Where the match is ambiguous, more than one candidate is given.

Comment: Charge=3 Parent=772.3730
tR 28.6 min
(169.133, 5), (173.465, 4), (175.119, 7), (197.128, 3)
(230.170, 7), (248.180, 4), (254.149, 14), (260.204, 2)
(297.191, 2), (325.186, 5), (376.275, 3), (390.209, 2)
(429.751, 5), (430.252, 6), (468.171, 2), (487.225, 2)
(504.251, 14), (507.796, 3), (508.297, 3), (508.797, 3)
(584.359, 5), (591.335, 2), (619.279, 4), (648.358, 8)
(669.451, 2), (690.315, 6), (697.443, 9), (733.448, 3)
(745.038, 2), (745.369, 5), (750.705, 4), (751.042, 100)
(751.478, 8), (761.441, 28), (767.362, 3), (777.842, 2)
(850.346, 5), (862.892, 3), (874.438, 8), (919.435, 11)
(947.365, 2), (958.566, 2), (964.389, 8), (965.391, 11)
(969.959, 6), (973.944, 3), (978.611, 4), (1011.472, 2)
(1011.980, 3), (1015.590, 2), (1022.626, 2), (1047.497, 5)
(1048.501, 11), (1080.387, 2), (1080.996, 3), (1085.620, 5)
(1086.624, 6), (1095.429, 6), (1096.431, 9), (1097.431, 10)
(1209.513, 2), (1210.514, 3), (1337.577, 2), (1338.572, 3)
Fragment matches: -
First choice: none found
Neutral mass: 2314.097 Da

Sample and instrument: Sample source (organism): Thermochaetoides thermophila. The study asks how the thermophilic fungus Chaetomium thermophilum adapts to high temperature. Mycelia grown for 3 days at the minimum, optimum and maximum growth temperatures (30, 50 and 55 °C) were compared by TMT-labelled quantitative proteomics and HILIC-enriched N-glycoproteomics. The sample: strain: CGMCC 3.17990; material: mycelium; medium: CCM medium; time: 3 days growth; temperature: 30, 50 and 55 °C mixed in one TMT set; fraction: 18. Protein digestion was performed with trypsin. Instrument: Q Exactive Plus; fragmentation: HCD.